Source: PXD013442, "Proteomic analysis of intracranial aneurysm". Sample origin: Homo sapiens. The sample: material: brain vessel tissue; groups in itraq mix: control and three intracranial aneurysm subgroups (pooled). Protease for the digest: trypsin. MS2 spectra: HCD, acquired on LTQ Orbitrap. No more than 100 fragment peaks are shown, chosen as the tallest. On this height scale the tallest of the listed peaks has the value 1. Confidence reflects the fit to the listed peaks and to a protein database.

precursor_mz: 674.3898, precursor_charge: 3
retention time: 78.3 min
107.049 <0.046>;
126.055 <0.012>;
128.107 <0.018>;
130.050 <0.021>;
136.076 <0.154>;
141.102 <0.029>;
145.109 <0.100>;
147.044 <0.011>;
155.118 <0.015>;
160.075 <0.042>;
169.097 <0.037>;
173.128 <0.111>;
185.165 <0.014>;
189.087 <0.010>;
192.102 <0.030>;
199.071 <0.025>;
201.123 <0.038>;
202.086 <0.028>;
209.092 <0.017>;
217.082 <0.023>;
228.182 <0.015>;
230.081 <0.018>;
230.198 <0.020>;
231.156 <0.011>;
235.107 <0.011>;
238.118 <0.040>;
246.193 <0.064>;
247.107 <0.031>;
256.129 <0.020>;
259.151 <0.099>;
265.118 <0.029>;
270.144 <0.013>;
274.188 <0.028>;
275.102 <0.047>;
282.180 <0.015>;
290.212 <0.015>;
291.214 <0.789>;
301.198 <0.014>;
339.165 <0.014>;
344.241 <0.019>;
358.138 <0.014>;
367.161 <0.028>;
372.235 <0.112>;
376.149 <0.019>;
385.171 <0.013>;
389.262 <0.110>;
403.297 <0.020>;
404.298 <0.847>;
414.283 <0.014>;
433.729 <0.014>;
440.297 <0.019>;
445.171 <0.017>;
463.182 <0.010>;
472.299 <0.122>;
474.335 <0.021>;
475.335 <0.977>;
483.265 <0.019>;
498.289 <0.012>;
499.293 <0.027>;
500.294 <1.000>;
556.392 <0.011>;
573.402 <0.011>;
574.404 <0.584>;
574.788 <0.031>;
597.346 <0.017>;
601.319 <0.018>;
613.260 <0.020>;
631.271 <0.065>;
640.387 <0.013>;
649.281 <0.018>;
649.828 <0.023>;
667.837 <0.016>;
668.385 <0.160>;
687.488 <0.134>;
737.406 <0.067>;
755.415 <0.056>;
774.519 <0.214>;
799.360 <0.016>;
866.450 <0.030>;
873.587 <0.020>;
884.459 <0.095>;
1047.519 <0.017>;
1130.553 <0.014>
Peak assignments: 136.076 is Imm-Y, 141.102 is internal-PA-28, 145.109 is cleaved tag, 169.097 is internal-PA, 173.128 is internal-TV-28, 189.087 is internal-SE-28, 199.071 is internal-SE-18, 201.123 is internal-TV, 217.082 is internal-SE, 231.156 is a(1), 238.118 is internal-PAS-18, 247.107 is internal-YT-18, 256.129 is internal-PAS, 259.151 is b(1), 265.118 is internal-YT, 274.188 is y(1)-17, 291.214 is y(1), 344.241 is a(2), 372.235 is b(2), 385.171 is internal-PASE, 404.298 is y(2), 472.299 is a(3), 475.335 is y(3), 483.265 is b(3)-17, 500.294 is b(3), 556.392 is y(4)-18, 574.404 is y(4), 597.346 is b(4), 640.387 is a(5), 649.281 is internal-PASEYT, 668.385 is b(5), 687.488 is y(5), 737.406 is b(6)-18, 755.415 is b(6), 774.519 is y(6), 866.450 is b(7)-18, 873.587 is y(7), 884.459 is b(7), 1047.519 is b(8), 1130.553 is b(9)-18
ID: [iTRAQ4plex]-NLQPASEYTVSLVAIK[iTRAQ4plex] - 0.99
Modified residues: an iTRAQ 4-plex tag on the N-terminus and an iTRAQ 4-plex tag on K16 | Molecular formula: C86[13C]6H153N21[15N]2O27 | Explained intensity: 86% | Bonds covered: 15 of 15 | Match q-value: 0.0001 | Observed mass: 2020.148 Da